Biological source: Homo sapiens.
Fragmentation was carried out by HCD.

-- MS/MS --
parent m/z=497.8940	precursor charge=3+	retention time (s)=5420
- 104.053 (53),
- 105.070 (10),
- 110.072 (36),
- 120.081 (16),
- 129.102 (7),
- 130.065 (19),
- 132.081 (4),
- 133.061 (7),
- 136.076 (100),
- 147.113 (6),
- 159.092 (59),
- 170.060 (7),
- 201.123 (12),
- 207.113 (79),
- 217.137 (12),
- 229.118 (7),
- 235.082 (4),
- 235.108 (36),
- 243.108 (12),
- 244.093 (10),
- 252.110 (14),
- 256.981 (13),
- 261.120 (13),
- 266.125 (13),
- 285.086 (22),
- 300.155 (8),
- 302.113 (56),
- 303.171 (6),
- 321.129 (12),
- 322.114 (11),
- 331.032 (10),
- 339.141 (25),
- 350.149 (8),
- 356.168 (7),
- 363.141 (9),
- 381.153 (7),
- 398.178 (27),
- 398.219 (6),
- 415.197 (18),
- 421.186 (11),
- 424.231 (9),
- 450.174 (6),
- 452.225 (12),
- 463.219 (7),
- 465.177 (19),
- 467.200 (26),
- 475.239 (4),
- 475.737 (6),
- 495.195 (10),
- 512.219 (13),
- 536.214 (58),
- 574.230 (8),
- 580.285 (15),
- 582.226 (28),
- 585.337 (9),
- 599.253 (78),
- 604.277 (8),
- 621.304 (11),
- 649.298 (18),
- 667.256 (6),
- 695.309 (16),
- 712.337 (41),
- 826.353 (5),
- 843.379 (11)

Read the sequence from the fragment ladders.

The precursor, m/z 497.8940 with charge state 3+, has neutral mass 1490.660 Da.

Beginning at water plus a proton (19.018), read the y ions from the C-terminus:
y1 133.061: +114.043 = N
y2 261.120: +128.059 = Q
y3 398.178: +137.058 = H
y4 512.219: +114.041 = N
y5 599.253: +87.034 = S
y6 712.337: +113.084 = L/I
y7 843.379: +131.042 = M
End of the y ladder to MH+: 648.29 = a gap, left open

b series (read from the N-terminus; start 1.007, a proton):
b2 235.108: +234.101 = a gap (could be A + Y, or F + S, or H + P, in either order)
b3 421.186: +186.078 = W
b4 536.214: +115.028 = D
b5 649.298: +113.084 = L/I

Sequence with mass gaps: <234.101>WDLMLSNHQN. I and L are not distinguished.

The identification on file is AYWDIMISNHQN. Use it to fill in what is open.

234.101: AY, 234.100 by calculation
Its calculated mass is 1490.661 Da, and the precursor gives 1490.660.

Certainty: 99%
Peak labels: 133.061 is y1+, 261.120 is y2+, 398.178 is y3+, 512.219 is y4+, 599.253 is y5+, 712.337 is y6+, 843.379 is y7+, 235.108 is b2+, 421.186 is b3+, 536.214 is b4+, 649.298 is b5+, 243.108 is y2-H2O+, 244.093 is y2-NH3+, 381.153 is y3-NH3+, 495.195 is y4-NH3+, 582.226 is y5-NH3+, 695.309 is y6-NH3+, 826.353 is y7-NH3+, 207.113 is a2+, 621.304 is a5+, 201.123 is internal IS, 229.118 is internal DI, 252.110 is internal NH, 266.125 is internal HQ, 302.113 is internal WD, 321.129 is internal SNH-H2O, 339.141 is internal SNH, 350.149 is internal YW, 415.197 is internal WDI, 452.225 is internal ISNH, 465.177 is internal YWD, 467.200 is internal SNHQ, 104.053 is immonium M, 110.072 is immonium H, 136.076 is immonium Y, 159.092 is immonium W